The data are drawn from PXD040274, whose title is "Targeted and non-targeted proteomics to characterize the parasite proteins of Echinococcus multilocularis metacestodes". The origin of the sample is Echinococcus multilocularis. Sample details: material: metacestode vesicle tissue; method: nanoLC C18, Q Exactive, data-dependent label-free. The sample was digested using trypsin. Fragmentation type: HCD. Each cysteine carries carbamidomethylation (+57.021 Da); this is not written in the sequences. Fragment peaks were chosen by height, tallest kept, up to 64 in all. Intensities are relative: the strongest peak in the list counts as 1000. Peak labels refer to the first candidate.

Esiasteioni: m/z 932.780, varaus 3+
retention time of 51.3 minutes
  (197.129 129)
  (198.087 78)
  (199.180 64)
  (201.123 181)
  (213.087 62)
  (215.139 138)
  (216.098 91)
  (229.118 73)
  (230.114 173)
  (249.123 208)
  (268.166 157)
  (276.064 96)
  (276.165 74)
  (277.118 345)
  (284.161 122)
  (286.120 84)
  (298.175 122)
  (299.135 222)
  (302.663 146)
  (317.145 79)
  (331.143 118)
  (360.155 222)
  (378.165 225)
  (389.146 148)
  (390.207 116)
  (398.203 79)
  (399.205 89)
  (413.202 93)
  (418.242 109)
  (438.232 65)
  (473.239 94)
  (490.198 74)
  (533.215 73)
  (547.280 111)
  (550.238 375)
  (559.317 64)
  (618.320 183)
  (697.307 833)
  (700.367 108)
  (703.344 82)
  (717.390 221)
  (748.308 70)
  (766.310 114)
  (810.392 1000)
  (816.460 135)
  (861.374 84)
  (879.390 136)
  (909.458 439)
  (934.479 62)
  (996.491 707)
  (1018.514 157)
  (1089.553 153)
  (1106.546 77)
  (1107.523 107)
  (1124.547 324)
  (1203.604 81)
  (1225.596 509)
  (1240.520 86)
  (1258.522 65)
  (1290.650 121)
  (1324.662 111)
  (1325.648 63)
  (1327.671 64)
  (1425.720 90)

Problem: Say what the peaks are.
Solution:
y6	810.392
y5	697.307
y8	996.491
y10	1225.596
y7	909.458
y4	550.238
b2	277.118
y9	1124.547
b3	378.165
internal TQS-H2O	299.135
b3-H2O	360.155
a2	249.123
internal TV	201.123
internal TQ	230.114
internal LCD	389.146
internal TL	215.139
b7	879.390
internal TL-H2O	197.129
y3	390.207
b6	766.310
y11	1324.662
y9-NH3	1107.523
internal CD	276.064
b4-H2O	473.239
internal QS	216.098
y12	1425.720
b10-H2O	1240.520
b7-H2O	861.374
internal TQS	317.145
internal QS-H2O	198.087
y9-H2O	1106.546
internal TLCD	490.198
y2	276.165
y4-NH3	533.215
internal DL	229.118
b10	1258.522

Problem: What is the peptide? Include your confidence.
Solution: FETLCDLYDTLTVTQSVIFCNTR, probability 0.99